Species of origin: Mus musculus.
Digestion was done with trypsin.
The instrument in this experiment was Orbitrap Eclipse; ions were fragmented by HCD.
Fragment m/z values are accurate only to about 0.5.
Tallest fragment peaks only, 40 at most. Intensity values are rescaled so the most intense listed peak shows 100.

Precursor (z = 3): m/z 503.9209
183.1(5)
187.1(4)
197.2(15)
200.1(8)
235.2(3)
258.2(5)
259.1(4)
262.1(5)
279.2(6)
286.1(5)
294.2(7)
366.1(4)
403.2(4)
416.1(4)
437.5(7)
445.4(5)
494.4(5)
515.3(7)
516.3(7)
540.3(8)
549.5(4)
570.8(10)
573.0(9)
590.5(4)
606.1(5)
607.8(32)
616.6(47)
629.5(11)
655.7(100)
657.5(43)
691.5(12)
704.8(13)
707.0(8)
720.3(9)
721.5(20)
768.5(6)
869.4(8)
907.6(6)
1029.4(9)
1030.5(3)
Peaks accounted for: y(3)+ 403.2, y(4)+ 540.3, y(6)+ 768.5, y(7)+ 869.4, y(8)+ 1029.4, y(8)++ 515.3, y(10)++ 607.8, y(11)++ 657.5, y(12)++ 707.0, b(2)+ 197.2, y(8)+ M+1 1030.5
Sequence: PVVGQC[Carbamidomethyl]TIDHLDR 0.99
Mods: carbamidomethylation on C6; Calculated monoisotopic mass: 1508.7406 Da; Precursor mass error: +0.2 ppm; Cleavages seen: 8 of 12; Protein match: Myoferlin (Myof, Q69ZN7); Location: 1374-1386; Taxon: Mus musculus; Observed mass: 1508.741 Da; Residues whose order the peaks leave open: G4-Q5, I8-D9, L11-R13